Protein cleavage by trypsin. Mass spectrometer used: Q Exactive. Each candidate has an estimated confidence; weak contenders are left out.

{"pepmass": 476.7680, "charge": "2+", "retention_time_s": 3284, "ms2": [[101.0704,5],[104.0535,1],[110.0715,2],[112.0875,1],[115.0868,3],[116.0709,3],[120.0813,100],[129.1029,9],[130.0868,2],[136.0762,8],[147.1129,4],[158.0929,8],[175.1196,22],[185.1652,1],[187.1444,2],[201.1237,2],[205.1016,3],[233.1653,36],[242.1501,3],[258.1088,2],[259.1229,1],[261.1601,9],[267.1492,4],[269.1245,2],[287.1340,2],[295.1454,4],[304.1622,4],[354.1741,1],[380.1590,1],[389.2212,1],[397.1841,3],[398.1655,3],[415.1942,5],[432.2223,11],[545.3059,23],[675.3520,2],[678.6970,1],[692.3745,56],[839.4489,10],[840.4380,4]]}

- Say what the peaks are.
  101.0704 [Imm-Q], 112.0875 [Imm-R-17], 120.0813 [Imm-F], 158.0929 [y1-17], 175.1196 [y1], 233.1653 [a2], 242.1501 [internal LQ], 258.1088 [internal QE], 261.1601 [b2], 267.1492 [internal FF-28], 287.1340 [y2-17], 295.1454 [internal FF], 304.1622 [y2], 389.2212 [internal FLQ], 415.1942 [y3-17], 432.2223 [y3], 545.3059 [y4], 675.3520 [y5-17], 692.3745 [y5], 839.4489 [y6]

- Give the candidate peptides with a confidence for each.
  LFFLQER
Probability correct: 99%

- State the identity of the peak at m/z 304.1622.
  The identity of the m/z 304.1622 peak is y2: the last 2 residues (ER), charge 1+.

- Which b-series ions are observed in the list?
  b2.

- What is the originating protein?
  Tetratricopeptide repeat protein (HMPREF9195_01420, A0AA87TEQ9, Treponema medium), residues 186 to 192.